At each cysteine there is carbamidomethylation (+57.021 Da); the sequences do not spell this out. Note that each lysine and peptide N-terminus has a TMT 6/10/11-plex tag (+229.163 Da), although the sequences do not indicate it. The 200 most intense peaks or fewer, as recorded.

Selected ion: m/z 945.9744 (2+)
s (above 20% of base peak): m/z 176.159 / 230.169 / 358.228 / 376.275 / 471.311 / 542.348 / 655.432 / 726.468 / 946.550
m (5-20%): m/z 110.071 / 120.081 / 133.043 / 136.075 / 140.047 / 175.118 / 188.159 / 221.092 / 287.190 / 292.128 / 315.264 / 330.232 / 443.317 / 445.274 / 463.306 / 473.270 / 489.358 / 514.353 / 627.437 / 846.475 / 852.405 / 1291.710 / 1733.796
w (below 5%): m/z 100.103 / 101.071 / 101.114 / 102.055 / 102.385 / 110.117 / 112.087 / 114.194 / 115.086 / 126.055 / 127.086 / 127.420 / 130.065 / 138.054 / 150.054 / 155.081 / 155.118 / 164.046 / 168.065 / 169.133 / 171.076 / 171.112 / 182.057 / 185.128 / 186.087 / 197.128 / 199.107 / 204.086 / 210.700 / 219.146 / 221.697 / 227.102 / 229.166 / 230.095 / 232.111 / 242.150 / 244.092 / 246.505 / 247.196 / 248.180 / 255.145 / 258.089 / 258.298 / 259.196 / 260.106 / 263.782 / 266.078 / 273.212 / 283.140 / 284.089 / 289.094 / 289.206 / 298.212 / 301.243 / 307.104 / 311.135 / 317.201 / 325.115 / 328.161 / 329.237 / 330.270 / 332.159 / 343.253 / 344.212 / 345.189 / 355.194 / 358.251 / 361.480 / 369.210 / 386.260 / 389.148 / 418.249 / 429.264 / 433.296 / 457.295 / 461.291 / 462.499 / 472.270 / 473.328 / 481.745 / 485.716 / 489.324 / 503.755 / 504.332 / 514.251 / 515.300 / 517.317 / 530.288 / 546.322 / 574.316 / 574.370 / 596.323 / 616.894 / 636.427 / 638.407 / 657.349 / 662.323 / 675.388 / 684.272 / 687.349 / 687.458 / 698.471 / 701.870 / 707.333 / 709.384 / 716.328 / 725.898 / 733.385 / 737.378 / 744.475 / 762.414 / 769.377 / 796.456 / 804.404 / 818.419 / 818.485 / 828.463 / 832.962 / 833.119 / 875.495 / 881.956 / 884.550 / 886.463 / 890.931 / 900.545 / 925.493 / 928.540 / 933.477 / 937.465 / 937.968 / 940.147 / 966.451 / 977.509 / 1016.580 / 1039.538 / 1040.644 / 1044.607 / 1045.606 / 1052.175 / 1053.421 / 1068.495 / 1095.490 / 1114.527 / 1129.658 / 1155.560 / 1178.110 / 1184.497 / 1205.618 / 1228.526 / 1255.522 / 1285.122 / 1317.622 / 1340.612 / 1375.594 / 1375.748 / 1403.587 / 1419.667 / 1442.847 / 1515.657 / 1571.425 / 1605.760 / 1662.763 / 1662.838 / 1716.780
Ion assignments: 376.275 is y1 | 489.358 is y2 | 636.427 is y3 | 796.456 is y4 | 925.493 is y5 | 1039.538 is y6 | 1317.622 is y8 | 287.190 is b1 | 473.270 is b2 | 574.316 is b3 | 737.378 is b4 | 852.405 is b5 | 966.451 is b6 | 1095.490 is b7 | 1255.522 is b8 | 259.196 is a1 | 445.274 is a2 | 546.322 is a3 | 709.384 is a4 | 937.465 is prec-17^2 | 102.055 is immonium E | 120.081 is immonium F | 133.043 is immonium C(cam) | 136.075 is immonium Y | 230.169 is intact tag
Assignment: GWTYDNECFLK
ID confidence: probable
Modifications: only the fixed ones
Elemental formula: C81[13C]8H129N17[15N]2O24S
Stretches of unproven order: none

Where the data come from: The sample analysed here came from Nematostella vectensis. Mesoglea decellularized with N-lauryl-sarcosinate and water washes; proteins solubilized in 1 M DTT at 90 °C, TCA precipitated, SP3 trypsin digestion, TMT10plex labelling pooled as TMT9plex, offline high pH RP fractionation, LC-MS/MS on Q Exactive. Recorded for this sample: material: decellularized mesoglea (extracellular matrix). Protease for the digest: trypsin. Recorded on Q Exactive.